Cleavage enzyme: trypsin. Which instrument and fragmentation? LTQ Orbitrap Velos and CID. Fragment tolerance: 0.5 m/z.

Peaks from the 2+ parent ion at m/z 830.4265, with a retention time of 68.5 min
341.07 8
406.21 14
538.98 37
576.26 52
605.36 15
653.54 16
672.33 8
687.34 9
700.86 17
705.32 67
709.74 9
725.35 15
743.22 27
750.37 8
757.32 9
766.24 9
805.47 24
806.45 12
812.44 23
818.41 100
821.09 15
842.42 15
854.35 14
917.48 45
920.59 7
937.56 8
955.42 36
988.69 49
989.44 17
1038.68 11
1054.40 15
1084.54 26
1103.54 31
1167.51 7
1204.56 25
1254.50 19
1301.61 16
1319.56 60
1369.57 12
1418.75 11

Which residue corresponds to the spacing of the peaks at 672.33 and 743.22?
Between the peaks lies a gap of 70.89, matching alanine (A), for which the residue mass is 71.04.

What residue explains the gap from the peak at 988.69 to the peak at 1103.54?
The match is aspartate (D): gap 114.85, residue mass 115.03.

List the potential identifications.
{"GALVDTDAVIEGLDSGK": "almost certain"}

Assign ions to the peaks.
b4 at 341.07, y4 at 406.21, y6 at 576.26, b7 at 672.33, y7-H2O at 687.34, y14-H2O(2+) at 700.86, y7 at 705.32, y14(2+) at 709.74, b8-H2O at 725.35, b8 at 743.22, y8 at 818.41, b9 at 842.42, y9 at 917.48, b10-H2O at 937.56, b10 at 955.42, y10 at 988.69, b11 at 1084.54, y11 at 1103.54, y12 at 1204.56, b13 at 1254.50, y13-H2O at 1301.61, y13 at 1319.56, b14 at 1369.57, y14 at 1418.75

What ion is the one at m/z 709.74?
The peak at m/z 709.74 is the ion y14(2+), which here means the last 14 residues (VDTDAVIEGLDSGK), charge 2+.

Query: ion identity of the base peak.
That peak, m/z 818.41, is y8: the last 8 residues (IEGLDSGK), charge 1+.